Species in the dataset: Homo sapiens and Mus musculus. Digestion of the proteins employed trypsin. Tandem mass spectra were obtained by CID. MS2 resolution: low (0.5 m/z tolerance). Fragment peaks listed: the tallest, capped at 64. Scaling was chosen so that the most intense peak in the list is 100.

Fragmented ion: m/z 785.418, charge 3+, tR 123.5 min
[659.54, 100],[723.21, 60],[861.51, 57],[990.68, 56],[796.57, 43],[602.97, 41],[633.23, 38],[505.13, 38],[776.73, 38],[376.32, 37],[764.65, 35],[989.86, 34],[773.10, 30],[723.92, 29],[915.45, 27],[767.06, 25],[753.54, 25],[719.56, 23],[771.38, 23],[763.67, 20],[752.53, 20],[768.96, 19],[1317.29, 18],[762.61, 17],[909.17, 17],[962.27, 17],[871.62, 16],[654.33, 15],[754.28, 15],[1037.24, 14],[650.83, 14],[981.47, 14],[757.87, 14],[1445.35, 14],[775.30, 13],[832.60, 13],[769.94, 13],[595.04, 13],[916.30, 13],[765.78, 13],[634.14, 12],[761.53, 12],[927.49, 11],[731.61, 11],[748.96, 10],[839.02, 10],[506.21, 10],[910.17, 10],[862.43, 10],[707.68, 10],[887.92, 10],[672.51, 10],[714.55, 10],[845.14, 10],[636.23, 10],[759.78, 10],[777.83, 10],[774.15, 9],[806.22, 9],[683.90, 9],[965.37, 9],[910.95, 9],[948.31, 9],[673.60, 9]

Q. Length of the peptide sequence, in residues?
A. Number of residues: 15.

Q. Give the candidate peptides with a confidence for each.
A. (+229.16)-EFNVNENQLQLYQEK(+229.16)
P(correct): 99%

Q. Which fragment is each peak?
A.
m/z 376.32: y1
m/z 505.13: y2
m/z 633.23: y3
m/z 796.57: y4
m/z 761.53: y10 2+
m/z 962.27: b6
m/z 602.97: b8 2+
m/z 659.54: b9 2+
m/z 723.21: b10 2+
m/z 861.51: b12 2+
m/z 989.86: b14 2+
m/z 634.14: y3 13C

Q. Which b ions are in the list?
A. b6, b8, b9, b10, b12 and b14.

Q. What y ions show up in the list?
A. y1, y2, y3, y4 and y10.